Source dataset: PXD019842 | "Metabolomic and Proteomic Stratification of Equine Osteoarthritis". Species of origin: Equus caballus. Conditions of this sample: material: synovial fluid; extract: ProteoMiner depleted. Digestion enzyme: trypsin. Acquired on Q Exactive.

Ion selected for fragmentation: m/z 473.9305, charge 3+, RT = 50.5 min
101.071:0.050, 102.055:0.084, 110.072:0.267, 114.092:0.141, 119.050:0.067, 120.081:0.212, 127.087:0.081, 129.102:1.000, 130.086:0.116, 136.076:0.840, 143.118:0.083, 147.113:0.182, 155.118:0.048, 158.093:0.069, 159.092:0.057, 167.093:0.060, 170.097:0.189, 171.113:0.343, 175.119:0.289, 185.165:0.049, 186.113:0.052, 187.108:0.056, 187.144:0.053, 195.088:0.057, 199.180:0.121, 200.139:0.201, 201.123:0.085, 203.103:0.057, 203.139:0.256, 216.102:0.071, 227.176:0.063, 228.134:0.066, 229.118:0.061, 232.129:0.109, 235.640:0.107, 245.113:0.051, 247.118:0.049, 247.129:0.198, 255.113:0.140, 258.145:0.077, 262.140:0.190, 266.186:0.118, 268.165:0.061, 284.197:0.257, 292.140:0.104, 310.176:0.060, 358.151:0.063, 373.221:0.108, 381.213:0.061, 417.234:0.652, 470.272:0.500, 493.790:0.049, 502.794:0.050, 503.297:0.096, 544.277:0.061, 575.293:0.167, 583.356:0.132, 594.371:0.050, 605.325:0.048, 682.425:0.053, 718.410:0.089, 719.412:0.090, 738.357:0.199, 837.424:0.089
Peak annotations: 175.119 y1, 373.221 y3, 470.272 y4, 235.640 y4^2+, 583.356 y5, 682.425 y6, 292.140 b2, 575.293 b5, 738.357 b6, 837.424 b7, 158.093 y1-NH3, 167.093 a1, 381.213 PPSV internal, 544.277 PPSVY internal, 110.072 immonium H, 136.076 immonium Y
Top candidate: H[Carbamidomethyl]PPSVYVLPPTR
Conf.: more likely than not, 65%
Other contenders: [Carbamidomethyl]-HPPSVYVLPPTR (less likely, 25%)
The fragments leave the site open.
Protein match: Ig mu chain C region (IGHM, A0A3Q2H908) | Residues: 454-465 | Taxon: Equus caballus | Observed mass: 1418.770 Da